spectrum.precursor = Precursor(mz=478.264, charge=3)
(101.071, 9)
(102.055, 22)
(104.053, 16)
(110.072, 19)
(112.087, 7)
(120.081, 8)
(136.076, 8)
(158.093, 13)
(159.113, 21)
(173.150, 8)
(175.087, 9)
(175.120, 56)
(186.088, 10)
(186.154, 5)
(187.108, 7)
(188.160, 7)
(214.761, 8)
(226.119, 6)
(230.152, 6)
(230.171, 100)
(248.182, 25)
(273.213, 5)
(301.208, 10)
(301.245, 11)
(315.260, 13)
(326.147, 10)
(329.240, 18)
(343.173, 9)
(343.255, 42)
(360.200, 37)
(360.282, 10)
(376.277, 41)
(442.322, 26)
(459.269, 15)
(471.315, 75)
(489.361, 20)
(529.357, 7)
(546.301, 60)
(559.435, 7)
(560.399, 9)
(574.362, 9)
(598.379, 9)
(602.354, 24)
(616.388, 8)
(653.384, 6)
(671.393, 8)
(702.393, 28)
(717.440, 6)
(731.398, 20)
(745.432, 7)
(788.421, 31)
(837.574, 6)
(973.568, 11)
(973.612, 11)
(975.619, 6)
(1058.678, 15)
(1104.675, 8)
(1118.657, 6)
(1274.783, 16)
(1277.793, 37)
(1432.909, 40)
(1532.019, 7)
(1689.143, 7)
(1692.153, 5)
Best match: [+229.1629]-LQMEGVSVGQR [99%]
Formula: C57[13C]4H106N17[15N]O19S
Calculated monoisotopic mass: 1431.7707 Da
Intensity explained: 52%
Cleavages seen: 9 of 10
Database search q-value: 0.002
Source protein: Tetratricopeptide repeat protein 38 (TTC38, Q5R3I4)
Residues: 302-312
Protein's organism: Homo sapiens
Neutral mass: 1431.770 Da
Order not fixed by the main ion series: G9-Q10
Interpreted peaks: 175.120 (y1), 360.200 (y3), 459.269 (y4), 546.301 (y5), 702.393 (y7), 343.255 (b1), 471.315 (b2), 602.354 (b3), 731.398 (b4), 788.421 (b5), 158.093 (y1-NH3), 343.173 (y3-NH3), 315.260 (a1), 574.362 (a3), 101.071 (immonium Q), 102.055 (immonium E), 104.053 (immonium M), 112.087 (immonium R-NH3), 230.171 (intact tag)

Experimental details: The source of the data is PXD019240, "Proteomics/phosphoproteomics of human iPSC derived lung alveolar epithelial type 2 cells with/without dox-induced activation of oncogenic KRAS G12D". Sample organism: Homo sapiens. Conditions of this sample: strain: iPSC line with NKX2-1 GFP and SFTPC tdTomato reporters; material: iPSC-derived alveolar epithelial type 2 cells; genotype: doxycycline-inducible KRAS G12D in AAVS1; extract: whole proteome; tmt mix: doxycycline vs vehicle. Proteolysis: trypsin. Mass spectrometer used: Q Exactive HF-X. These are deconvoluted peaks, so an ion of higher charge, the precursor included, can appear at its 1+ m/z.